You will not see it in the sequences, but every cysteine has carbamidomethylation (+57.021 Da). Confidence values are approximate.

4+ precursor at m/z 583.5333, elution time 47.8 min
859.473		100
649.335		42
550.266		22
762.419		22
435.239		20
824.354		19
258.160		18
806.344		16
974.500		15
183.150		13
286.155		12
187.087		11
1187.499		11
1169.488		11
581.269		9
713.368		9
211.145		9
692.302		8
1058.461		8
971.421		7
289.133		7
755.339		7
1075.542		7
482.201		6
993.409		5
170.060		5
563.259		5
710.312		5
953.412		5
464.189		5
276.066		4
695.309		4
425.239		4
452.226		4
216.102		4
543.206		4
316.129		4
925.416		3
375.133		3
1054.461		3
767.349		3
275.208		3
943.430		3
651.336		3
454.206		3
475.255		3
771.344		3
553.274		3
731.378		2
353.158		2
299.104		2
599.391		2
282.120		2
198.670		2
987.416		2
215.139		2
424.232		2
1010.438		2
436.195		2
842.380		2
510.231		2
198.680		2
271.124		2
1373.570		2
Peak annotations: y2 at 275.208 | y3 at 435.239 | y4 at 550.266 | y5 at 649.335 | y6 at 762.419 | y7 at 859.473 | y8 at 974.500 | y9 at 1075.542 | b2 at 286.155 | b7 at 767.349 | a2 at 258.160 | internal PL-28 at 183.150 | internal PL at 211.145 | internal DC at 276.066 | internal SGH at 282.120 | internal CK at 289.133 | internal WE at 316.129 | internal ASGH at 353.158 | internal VDC at 375.133 | internal DPLV at 425.239 | internal PLVDCK at 713.368
Proposed peptide: VWEASGHVENFTDPLVDCKK - 99%
Mods: only the fixed ones | Chemical formula: C103H155N27O33S | Share of listed intensity explained: 60%

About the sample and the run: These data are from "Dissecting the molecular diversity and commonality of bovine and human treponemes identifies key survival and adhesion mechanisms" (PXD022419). Experimental condition: organism: Treponema phagedenis; material: cell pellet. Enzyme: trypsin. Acquisition was done on Q Exactive.